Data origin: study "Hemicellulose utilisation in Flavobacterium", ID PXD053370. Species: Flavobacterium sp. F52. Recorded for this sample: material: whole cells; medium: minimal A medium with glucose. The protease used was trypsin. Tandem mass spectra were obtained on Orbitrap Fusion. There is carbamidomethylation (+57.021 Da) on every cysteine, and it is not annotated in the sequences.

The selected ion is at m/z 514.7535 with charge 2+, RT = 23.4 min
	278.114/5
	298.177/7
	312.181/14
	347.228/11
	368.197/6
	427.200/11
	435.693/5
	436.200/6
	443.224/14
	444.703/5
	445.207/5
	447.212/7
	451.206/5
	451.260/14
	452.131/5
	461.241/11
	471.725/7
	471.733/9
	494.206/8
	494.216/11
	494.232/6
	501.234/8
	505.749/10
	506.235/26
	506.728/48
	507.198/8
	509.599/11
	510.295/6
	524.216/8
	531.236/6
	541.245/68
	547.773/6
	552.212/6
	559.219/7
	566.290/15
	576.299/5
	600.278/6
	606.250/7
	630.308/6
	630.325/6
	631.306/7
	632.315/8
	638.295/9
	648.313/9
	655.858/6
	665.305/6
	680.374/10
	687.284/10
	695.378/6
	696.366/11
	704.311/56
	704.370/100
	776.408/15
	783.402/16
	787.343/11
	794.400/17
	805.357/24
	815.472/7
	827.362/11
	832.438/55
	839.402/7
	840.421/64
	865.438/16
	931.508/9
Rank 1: STGSWYTVK
Confidence in the match: 99%
Runners-up: none
Modifications: none
Formula: C47H69N11O15
Mass error: -4.9 ppm
Bond coverage: 5 of 8
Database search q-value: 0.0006
Measured neutral mass: 1027.492 Da
Labelled peaks:
y3+: 347.23
precursor-H2O++: 505.75
precursor-NH3++: 506.24
y4+: 510.30
y5+: 696.37
y6+: 783.40
y7+: 840.42